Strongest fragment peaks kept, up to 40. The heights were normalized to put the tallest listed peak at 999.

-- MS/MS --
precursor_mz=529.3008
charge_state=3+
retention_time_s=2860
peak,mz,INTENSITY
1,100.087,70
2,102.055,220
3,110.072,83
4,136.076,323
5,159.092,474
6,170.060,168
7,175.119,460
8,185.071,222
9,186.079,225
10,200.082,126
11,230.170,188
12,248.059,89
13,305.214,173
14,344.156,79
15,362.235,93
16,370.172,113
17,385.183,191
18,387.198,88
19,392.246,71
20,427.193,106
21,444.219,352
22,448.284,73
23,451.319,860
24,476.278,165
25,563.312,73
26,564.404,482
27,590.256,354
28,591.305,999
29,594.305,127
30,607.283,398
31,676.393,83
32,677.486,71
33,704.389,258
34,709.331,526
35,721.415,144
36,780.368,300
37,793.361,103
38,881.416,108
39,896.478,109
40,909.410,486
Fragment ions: y1 +K[+304.2071] 451.319; y2 +I 564.404; y3 +I 677.486; b1 +[+304.2071]-S 392.246; b3 +SD 594.305; b4 +D 709.331; b5 +A 780.368; b6 +E 909.410; a6 881.416; immonium E 102.055; intact tag 305.214
Ranked matches:
* [+304.2071]-SSDDAEIIK[+304.2071] (almost certain)
Elemental formula: C56[13C]14H118N12[15N]4O24
Calculated monoisotopic mass: 1584.8856 Da
Share of listed intensity explained: 36%
Bonds covered: 7 of 8
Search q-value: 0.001
Measured neutral mass: 1584.881 Da
Order not fixed by the main ion series: S2-D3

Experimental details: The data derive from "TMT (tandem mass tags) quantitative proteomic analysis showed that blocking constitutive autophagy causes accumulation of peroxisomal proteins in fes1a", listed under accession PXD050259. The sample was obtained from Arabidopsis thaliana. Recorded for this sample: material: seedlings; medium: MS solid medium. Cleaved with trypsin. MS2 spectra: HCD, acquired on Q Exactive HF.